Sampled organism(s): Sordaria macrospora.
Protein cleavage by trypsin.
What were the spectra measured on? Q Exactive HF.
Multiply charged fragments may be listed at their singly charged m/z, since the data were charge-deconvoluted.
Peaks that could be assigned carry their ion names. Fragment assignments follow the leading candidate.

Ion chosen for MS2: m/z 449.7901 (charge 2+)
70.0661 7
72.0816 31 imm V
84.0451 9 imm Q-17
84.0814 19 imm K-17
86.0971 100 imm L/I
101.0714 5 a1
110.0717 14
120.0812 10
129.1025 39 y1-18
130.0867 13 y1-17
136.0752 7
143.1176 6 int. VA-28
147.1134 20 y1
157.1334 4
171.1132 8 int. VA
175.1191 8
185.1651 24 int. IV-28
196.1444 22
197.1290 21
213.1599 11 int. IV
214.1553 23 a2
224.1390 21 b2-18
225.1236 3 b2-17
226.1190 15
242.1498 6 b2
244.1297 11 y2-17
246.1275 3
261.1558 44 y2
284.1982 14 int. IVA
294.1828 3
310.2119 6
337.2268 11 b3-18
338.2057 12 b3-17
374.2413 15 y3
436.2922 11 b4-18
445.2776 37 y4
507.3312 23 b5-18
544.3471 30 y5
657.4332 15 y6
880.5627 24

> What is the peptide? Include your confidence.
QLIVAINK (very high)

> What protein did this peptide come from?
Elongation factor 1-alpha (TEF, Q09069), residues 148 to 155.